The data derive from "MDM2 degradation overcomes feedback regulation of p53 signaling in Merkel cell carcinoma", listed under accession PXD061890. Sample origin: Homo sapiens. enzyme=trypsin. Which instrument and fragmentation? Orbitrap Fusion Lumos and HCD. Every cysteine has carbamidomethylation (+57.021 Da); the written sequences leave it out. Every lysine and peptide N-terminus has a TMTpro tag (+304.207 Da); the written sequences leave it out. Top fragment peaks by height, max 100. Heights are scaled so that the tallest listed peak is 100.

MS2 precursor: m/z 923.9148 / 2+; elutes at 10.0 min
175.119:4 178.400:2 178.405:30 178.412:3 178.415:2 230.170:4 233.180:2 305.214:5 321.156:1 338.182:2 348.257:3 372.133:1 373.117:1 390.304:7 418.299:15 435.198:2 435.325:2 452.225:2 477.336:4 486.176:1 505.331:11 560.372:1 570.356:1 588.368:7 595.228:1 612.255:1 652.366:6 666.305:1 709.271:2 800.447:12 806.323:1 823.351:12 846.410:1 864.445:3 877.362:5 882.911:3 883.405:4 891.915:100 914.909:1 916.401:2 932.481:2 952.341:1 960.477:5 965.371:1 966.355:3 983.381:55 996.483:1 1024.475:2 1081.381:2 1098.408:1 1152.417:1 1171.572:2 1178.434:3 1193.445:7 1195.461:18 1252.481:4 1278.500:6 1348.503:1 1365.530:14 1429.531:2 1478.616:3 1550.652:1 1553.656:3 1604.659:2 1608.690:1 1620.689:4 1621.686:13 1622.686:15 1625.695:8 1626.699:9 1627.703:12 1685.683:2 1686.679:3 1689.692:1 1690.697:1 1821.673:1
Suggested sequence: LSM(+15.99)PDCPNCNYR
Confidence: 0.99
PTMs: oxidation on M3
Calculated mass: 1845.8133 Da
Intensity explained: 66%
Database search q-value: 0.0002
Source protein: Protein FAM193A (FAM193A, P78312)
Location: 197-208
Organism: Homo sapiens
Measured neutral mass: 1845.815 Da
Annotation: {"891.915": "parent-CH4SO++", "983.381": "y7", "1195.461": "y9", "418.299": "b1", "1365.530": "y11-CH4SO", "800.447": "b5-CH4SO", "823.351": "y6", "505.331": "b2", "390.304": "a1", "588.368": "b3-CH4SO", "1278.500": "y10-CH4SO", "652.366": "b3", "305.214": "cleaved tag", "960.477": "b6-CH4SO", "477.336": "a2", "175.119": "y1", "966.355": "y7-NH3", "864.445": "b5", "1178.434": "y9-NH3", "338.182": "y2", "1024.475": "b6", "1429.531": "y11", "452.225": "y3", "709.271": "y5-NH3", "1081.381": "y8-NH3", "435.198": "y3-NH3", "1171.572": "b8-CH4SO", "486.176": "int(PNCN)", "612.255": "y4", "914.909": "parent-H2O++", "1098.408": "y8", "996.483": "a6", "373.117": "int(PDC)", "595.228": "y4-NH3", "806.323": "y6-NH3", "372.133": "int(CPN)", "321.156": "y2-NH3"}